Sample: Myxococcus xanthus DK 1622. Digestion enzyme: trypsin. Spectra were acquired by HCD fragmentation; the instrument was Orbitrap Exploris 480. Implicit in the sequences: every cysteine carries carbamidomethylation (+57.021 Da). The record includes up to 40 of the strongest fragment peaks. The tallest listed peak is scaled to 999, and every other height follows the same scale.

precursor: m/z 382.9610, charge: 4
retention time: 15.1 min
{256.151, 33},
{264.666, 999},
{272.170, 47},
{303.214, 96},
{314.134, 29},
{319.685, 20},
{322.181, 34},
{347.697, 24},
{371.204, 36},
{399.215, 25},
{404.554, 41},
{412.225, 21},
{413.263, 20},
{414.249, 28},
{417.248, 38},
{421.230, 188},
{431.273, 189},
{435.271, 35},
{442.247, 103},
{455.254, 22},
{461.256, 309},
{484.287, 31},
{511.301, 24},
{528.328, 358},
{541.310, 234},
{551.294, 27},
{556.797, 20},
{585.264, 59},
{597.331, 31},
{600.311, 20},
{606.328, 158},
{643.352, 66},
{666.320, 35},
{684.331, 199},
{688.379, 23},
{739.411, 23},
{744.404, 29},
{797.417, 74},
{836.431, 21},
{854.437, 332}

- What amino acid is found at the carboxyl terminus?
  Arginine, i.e. R.

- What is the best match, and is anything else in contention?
  FGIVRDPTDPQKR
Probability: 99%
Could also be: n/a

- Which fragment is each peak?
  y2: 303.214
y3: 431.273
y4: 528.328
y4 2+: 264.666
y5: 643.352
y5 2+: 322.181
y6: 744.404
y7 2+: 421.230
y9 2+: 556.797
y10 2+: 606.328
y10 3+: 404.554
y11 3+: 442.247
y12 3+: 461.256
b4: 417.248
b6: 688.379
y3-H2O: 413.263
y3-NH3: 414.249
y4-NH3: 511.301
y4-NH3 2+: 256.151
y7-H2O 2+: 412.225
int. DPT: 314.134
int. VRD: 371.204
int. IVRD: 484.287

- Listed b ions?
  b4 and b6.

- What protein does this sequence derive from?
  Oxidoreductase, aldo/keto reductase family (MXAN_0303, Q1DFJ0), residues 82 to 94.